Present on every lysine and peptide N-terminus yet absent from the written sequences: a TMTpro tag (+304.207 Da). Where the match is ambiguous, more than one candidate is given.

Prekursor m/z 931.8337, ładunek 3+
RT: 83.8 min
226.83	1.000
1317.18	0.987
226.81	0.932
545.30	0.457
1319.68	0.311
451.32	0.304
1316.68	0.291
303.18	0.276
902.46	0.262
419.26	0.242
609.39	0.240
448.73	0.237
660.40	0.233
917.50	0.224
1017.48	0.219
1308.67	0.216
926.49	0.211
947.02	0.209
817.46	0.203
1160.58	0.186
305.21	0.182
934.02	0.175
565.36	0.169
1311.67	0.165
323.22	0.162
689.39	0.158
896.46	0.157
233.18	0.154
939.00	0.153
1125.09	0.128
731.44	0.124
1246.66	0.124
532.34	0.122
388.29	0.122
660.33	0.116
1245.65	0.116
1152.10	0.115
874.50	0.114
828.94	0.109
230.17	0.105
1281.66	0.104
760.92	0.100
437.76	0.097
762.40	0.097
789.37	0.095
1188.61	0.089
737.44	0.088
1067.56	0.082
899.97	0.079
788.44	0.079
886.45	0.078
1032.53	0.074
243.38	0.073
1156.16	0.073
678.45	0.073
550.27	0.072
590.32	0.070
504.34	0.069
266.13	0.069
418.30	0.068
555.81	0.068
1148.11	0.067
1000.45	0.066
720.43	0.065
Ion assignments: y2 +QR 303.18, y4 +LE 545.30, y5 +D 660.33, y6 +E 789.37, y7 +I 902.46, y8 +D 1017.48, y10(2+) +AK 760.92, y11(2+) +I 817.46, y13(2+) +QD 939.00, b1 +N 419.26, b2 +L 532.34, b3 +Q 660.40, b4 +A 731.44, b6 +AD 917.50, b8 +QD 1160.58, b15(2+) 1125.09, y8-NH3 1000.45, a2 504.34, intact tag 305.21
Candidate: NLQAADQDIAKDIEDLEQR
Chance of being right: 99%
Calculated mass: 2792.4801 Da
Precursor error: -0.3 ppm
Explained intensity: 29%
Backbone bonds with an ion: 13 of 18
From protein: Chromosomal replication initiator protein DnaA (dnaA, Q6MRS1)
Residues: 446-464
Species: Bdellovibrio bacteriovorus
Order taken from the database: A5-D6, Q7-D8, A10-K11, L16-E17, Q18-R19

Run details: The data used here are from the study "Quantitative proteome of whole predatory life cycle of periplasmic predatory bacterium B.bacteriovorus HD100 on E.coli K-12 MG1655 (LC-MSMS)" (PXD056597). Derived from Bdellovibrio bacteriovorus HD100. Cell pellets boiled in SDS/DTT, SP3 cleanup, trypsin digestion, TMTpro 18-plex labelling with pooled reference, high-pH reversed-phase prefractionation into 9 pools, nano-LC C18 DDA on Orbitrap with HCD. Sample conditions: strain: HD100 and K-12 MG1655; material: cell pellet; genotype: wild type; medium: Ca/HEPES buffer. Digestion of the proteins employed trypsin. Data were collected on Orbitrap Fusion Lumos.